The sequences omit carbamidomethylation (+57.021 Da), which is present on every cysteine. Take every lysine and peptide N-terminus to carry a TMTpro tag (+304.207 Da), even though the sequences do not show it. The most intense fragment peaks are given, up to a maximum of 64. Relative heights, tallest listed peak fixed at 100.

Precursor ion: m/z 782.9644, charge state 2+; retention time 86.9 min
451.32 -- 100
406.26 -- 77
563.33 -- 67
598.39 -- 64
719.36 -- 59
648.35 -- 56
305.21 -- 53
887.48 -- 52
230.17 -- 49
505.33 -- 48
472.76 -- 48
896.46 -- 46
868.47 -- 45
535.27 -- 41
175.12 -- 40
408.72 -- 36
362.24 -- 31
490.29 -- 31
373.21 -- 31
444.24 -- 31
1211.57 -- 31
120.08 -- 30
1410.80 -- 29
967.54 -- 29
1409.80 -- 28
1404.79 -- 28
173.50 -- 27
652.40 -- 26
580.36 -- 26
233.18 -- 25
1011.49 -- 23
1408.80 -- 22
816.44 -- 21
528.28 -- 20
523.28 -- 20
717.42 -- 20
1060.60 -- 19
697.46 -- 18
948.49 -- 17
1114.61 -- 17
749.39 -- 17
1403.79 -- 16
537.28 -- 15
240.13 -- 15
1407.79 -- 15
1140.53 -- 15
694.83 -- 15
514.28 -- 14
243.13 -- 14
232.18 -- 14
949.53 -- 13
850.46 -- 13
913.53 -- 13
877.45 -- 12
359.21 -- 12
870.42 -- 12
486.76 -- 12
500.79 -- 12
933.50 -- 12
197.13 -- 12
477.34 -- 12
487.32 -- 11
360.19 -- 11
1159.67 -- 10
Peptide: TVFESVFK, 0.99
Modifications: only the fixed ones
Chemical formula: C62[13C]14H119N11[15N]4O19
Theoretical neutral mass: 1563.9158 Da
Bond coverage: 6 of 7
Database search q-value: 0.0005
Precursor neutral mass: 1563.914 Da
Stretches of unproven order: E4-S5
Peak identities:
120.08	imm F
305.21	cleaved tag
406.26	b(1)
451.32	y(1)
477.34	a(2)
487.32	b(2)-H2O
505.33	b(2)
598.39	y(2)
652.40	b(3)
697.46	y(3)
850.46	b(5)-H2O
868.47	b(5)
913.53	y(5)
949.53	b(6)-H2O
967.54	b(6)
1060.60	y(6)
1114.61	b(7)
1159.67	y(7)

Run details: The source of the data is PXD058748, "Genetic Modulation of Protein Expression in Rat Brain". Origin (species): Rattus norvegicus. Sample details: material: whole brain. Digestion enzyme: trypsin. Fragment spectra were generated by HCD and measured on Orbitrap Fusion.